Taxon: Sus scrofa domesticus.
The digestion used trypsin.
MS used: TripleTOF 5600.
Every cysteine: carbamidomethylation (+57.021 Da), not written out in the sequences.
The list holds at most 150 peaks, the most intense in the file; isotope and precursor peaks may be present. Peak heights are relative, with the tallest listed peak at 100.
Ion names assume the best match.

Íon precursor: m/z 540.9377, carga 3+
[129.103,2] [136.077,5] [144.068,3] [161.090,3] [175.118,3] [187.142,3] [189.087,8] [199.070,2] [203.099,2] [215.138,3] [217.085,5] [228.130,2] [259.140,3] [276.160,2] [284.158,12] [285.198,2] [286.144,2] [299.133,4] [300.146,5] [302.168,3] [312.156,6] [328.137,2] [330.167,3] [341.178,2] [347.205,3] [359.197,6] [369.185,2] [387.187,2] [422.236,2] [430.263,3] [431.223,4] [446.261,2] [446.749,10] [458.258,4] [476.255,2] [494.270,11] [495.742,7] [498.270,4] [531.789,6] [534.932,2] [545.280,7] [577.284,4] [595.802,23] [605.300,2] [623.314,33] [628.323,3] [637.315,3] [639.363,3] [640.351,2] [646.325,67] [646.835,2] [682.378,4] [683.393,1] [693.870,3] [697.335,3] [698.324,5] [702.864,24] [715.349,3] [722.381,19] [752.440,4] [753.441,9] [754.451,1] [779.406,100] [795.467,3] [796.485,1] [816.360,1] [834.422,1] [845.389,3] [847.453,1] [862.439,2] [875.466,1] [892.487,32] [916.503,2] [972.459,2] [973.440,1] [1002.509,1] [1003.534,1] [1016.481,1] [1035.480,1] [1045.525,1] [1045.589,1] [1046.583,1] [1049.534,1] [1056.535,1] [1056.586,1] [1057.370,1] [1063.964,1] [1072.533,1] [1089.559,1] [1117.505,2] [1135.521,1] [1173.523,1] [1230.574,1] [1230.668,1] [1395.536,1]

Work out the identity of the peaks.
mz,ion
175.118,y1 +R
715.349,y6
495.742,y8^2+ +QF
1089.559,y9 +V
545.280,y9^2+
595.802,y10^2+ +T
646.325,y11^2+ +T
702.864,y12^2+ +I
217.085,b2 +DT
330.167,b3 +I
431.223,b4 +T
697.335,y6-H2O
698.324,y6-NH3
845.389,y7-NH3
972.459,y8-H2O
973.440,y8-NH3
1072.533,y9-NH3
637.315,y11-H2O^2+
693.870,y12-H2O^2+
199.070,b2-H2O
312.156,b3-H2O
189.087,a2
302.168,a3
534.932,p-H2O^3+

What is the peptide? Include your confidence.
1. DTITTVQFPGDRDR [almost certain, 99%]

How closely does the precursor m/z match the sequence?
Calculated m/z: 540.9374; error: +0.6 ppm.

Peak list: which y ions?
y1, y6, y8, y9, y10, y11 and y12.

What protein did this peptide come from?
Disintegrin and metalloproteinase domain-containing protein 5-like (A0A5G2QTR7), residues 579 to 592 (not unique: other genes encoding it, 6).

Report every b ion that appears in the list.
b2, b3 and b4.